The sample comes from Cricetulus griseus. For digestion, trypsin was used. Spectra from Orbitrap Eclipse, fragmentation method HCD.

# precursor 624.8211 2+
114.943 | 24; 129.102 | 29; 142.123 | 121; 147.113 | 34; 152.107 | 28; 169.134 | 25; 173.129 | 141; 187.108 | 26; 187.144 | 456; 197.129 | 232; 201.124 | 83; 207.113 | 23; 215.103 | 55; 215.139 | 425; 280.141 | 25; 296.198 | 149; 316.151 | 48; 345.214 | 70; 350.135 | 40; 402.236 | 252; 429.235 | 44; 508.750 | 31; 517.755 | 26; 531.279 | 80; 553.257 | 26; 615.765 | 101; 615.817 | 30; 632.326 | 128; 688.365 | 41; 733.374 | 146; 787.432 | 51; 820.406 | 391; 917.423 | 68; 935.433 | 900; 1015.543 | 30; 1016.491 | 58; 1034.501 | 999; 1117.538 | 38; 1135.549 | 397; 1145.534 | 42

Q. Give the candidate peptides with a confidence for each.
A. ITVDSTTEGPTK
Confidence: 99%
Not ruled out: none

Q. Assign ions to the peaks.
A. {"y1-H2O": 129.102, "y1": 147.113, "internal TV-CO": 173.129, "internal VD-CO": 187.108, "a2": 187.144, "b2-H2O": 197.129, "internal TV": 201.124, "internal VD": 215.103, "b2": 215.139, "b3-H2O": 296.198, "internal TVD": 316.151, "y3": 345.214, "y4": 402.236, "b4": 429.235, "y10-H2O^2": 508.750, "y10^2": 517.755, "y5": 531.279, "p-H2O^2": 615.817, "y6": 632.326, "y7": 733.374, "y8": 820.406, "y9-H2O": 917.423, "y9": 935.433, "y10-H2O": 1016.491, "y10": 1034.501, "y11-H2O": 1117.538, "y11": 1135.549}
Likely interfering peptide: YADIVTTTTHK [z=2] - b3 350.135, y6 688.365, y7 787.432, y9 1015.543